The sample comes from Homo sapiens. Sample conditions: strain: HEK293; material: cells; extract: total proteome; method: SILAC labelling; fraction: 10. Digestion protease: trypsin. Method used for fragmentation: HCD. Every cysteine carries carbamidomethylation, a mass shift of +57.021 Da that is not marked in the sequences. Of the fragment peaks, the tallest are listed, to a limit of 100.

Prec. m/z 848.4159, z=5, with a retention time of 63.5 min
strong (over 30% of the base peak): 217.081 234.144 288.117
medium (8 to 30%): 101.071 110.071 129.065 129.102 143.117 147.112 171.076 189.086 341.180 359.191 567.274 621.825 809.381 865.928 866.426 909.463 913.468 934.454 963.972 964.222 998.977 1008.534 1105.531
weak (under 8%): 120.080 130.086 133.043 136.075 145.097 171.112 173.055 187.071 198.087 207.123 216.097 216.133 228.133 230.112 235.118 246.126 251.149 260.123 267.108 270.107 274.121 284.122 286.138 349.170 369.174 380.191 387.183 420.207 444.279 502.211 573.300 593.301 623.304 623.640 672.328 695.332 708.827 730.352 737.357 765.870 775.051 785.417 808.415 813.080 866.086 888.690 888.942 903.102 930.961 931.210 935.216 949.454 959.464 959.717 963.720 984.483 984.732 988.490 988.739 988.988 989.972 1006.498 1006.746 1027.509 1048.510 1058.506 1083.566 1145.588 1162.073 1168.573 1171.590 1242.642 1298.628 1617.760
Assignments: 147.112 is y1 +K; 234.144 is y2 +S; 349.170 is y3 +D; 420.207 is y4 +A; 567.274 is y5 +F; 695.332 is y6 +Q; 808.415 is y7 +L; 909.463 is y8 +T; 1008.534 is y9 +V; 1145.588 is y10 +H; 573.300 is y10^2+; 1242.642 is y11 +P; 621.825 is y11^2+; 730.352 is y13^2+ +GC; 765.870 is y14^2+ +A; 1617.760 is y15 +S; 809.381 is y15^2+; 865.928 is y16^2+ +L; 934.454 is y17^2+ +H; 623.304 is y17^3+; 998.977 is y18^2+ +E; 1048.510 is y19^2+ +V; 1105.531 is y20^2+ +N; 737.357 is y20^3+; 1162.073 is y21^2+ +L; 775.051 is y21^3+; 1298.628 is y23^2+ +CL; 866.086 is y23^3+; 217.081 is b2 +TD; 288.117 is b3 +A; 387.183 is b4 +V; 502.211 is b5 +D; 1058.506 is b10; 1171.590 is b11 +I; 129.102 is y1-18; 130.086 is y1-17; 216.133 is y2-18; 989.972 is y18-18^2+; 270.107 is b3-18; 369.174 is b4-18; 949.454 is b17-18^2+; 189.086 is a2; 260.123 is a3; 359.191 is a4; 129.065 is int(AG); 143.117 is int(AV-28); 171.112 is int(AV); 187.071 is int(DA); 198.087 is int(NT-18); 207.123 is int(PH-28); 216.097 is int(NT); 228.133 is int(LN); 230.112 is int(TQ); 235.118 is int(PH); 246.126 is int(CL-28); 251.149 is int(HL); 267.108 is int(EH); 274.121 is int(CL); 286.138 is int(DAV); 380.191 is int(EHL); 101.071 is imm(Q); 110.071 is imm(H); 120.080 is imm(F); 133.043 is imm(C(cam)); 623.640 is y17^3+ isotope; 866.426 is y23^3+ isotope
Possible peptides:
1. TDAVDSVVRDIQNTQCLLNVEHLSAGCPHVTLQFADSK: 99%
Mods: only the fixed ones
Molecular formula: C179H289N53O62S2
Theoretical neutral mass: 4237.0532 Da
Backbone bonds with an ion: 27 of 37
Protein match: Staphylococcal nuclease domain-containing protein 1 (SND1, Q7KZF4)
Position in protein: 811-848
Taxon: Homo sapiens
Observed mass: 4237.043 Da
Order taken from the database: T1-D2, S6-D10, Q12-Q15, C16-L17, G26-C27